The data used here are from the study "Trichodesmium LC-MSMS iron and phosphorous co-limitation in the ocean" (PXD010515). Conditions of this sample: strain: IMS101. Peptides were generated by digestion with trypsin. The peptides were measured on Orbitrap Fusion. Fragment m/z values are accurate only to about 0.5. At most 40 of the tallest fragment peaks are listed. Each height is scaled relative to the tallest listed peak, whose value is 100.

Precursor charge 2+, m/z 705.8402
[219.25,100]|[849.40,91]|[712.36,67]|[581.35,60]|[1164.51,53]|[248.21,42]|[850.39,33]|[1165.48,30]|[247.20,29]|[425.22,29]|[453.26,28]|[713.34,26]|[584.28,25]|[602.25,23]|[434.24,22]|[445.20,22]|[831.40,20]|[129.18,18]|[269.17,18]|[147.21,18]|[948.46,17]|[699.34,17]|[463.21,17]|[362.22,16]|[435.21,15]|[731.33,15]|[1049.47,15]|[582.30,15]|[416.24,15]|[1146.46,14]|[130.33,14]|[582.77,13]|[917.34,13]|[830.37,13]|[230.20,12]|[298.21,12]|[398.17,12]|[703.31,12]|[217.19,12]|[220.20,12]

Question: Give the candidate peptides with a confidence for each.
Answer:
  FVDTVHMFGETK (99%)

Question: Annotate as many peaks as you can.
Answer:
- a2, 219.25
- y7, 849.40
- y6, 712.36
- y5, 581.35
- y10, 1164.51
- y2, 248.21
- y7 isotope, 850.39
- y10 isotope, 1165.48
- b2, 247.20
- y7^2+, 425.22
- y6 isotope, 713.34
- y4, 434.24
- b4-H2O, 445.20
- y7-H2O, 831.40
- y1-H2O, 129.18
- y1, 147.21
- y8, 948.46
- b6, 699.34
- b4, 463.21
- b3, 362.22
- y9, 1049.47
- y5 isotope, 582.30
- y4-H2O or y7-H2O^2+, 416.24
- y10-H2O or b10-NH3, 1146.46
- b7, 830.37
- y2-H2O, 230.20

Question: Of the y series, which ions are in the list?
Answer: y1, y2, y4, y5, y6, y7, y8, y9 and y10.

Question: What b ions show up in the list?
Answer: b2, b3, b4, b6 and b7.

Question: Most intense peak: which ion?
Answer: m/z 219.25 corresponds to a2, i.e. the first 2 residues (FV), charge 1+, minus CO.